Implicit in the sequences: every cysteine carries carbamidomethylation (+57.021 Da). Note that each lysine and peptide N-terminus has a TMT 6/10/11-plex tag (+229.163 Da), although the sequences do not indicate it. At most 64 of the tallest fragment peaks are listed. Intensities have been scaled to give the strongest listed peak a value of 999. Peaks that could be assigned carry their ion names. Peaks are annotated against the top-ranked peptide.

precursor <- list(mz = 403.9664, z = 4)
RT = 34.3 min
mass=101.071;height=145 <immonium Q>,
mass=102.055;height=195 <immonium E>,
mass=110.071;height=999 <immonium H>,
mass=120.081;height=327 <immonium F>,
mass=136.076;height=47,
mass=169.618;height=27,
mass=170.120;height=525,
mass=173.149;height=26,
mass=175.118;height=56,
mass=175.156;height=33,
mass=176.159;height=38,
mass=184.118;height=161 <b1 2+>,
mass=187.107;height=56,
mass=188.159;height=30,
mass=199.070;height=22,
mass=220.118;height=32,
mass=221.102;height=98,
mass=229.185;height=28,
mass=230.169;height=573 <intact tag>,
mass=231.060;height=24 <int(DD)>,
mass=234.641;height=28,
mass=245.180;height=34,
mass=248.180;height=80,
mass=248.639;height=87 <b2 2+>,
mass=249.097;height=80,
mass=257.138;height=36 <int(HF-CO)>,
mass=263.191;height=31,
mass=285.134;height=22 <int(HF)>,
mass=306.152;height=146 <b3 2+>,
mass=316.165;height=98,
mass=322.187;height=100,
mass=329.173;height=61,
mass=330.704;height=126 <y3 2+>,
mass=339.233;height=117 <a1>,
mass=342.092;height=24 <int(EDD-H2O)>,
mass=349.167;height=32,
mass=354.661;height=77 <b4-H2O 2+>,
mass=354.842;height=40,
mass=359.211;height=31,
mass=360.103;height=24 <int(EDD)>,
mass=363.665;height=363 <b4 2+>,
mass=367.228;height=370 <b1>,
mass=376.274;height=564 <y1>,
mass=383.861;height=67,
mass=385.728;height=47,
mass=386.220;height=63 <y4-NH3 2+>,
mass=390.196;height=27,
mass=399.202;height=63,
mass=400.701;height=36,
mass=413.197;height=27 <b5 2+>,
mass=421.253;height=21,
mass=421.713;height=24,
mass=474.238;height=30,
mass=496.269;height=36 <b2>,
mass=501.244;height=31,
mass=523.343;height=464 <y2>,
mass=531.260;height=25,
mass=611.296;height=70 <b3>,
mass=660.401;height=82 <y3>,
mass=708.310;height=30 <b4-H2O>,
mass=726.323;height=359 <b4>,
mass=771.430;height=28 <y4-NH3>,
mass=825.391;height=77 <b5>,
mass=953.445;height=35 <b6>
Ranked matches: {"HEDDVQHFK": 0.99}
Modifications: only the fixed ones | Chemical formula: C66[13C]8H111N17[15N]2O21 | Error: -2.9 ppm | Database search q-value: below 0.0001 | Taxon: Mus musculus | Residues the ladder does not order: none

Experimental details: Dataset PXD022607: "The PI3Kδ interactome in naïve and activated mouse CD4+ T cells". The sample derives from Mus musculus. Conditions of this sample: material: CD4+ T cell blasts; extract: streptavidin affinity purification; mixed: p110δ-AviTag vs control pull-down, unstimulated vs TCR-stimulated. Digestion was done with trypsin. The peptide ions were fragmented by HCD; the mass spectrometer was Q Exactive Plus.